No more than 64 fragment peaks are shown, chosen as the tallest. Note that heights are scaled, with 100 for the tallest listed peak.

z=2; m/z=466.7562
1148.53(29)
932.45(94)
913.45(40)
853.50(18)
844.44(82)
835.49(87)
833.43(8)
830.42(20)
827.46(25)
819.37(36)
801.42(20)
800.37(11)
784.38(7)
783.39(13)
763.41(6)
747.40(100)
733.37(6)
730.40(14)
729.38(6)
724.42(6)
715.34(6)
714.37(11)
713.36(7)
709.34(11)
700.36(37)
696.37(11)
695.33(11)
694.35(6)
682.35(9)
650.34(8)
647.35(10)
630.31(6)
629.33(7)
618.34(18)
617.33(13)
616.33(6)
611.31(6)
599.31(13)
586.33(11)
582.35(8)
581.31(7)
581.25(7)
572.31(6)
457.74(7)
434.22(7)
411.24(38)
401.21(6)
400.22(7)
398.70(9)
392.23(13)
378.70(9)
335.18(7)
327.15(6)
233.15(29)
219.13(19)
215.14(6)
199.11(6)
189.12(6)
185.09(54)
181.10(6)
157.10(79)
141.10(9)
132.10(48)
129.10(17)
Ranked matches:
* SPSKTQATL (0.99)
Monoisotopic mass: 931.4975 Da; Error: +0.4 ppm; Bonds covered: 5 of 8; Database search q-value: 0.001; Source protein: 28S rRNA (cytosine(4447)-C(5))-methyltransferase (NOP2, P46087); Protein positions: 732-740; Neutral mass: 931.498 Da; Residues the ladder does not order: S1-P2, S3-K4, T5-Q6
Peak assignments: y1 = 132.10; a2 = 157.10; b2 = 185.09; y2-H2O = 215.14; y2 = 233.15; b4 = 400.22; b8++ = 401.21; b6-H2O = 611.31; b6 = 629.33; b7-H2O = 682.35; b7 = 700.36; y7-H2O = 730.40; b8-H2O = 783.39; b8-NH3 = 784.38; b8 = 801.42; y8-H2O = 827.46

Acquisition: The sample originates from Homo sapiens. Sample details: strain: C1R.B*07:02; material: B-lymphoblastoid cells; genotype: transfected with HLA-B*07:02; treatment: uninfected; extract: HLA class I peptides immunopurified with W6/32 antibody; fraction: pool 6. Protease: none. Source instrument: Q Exactive.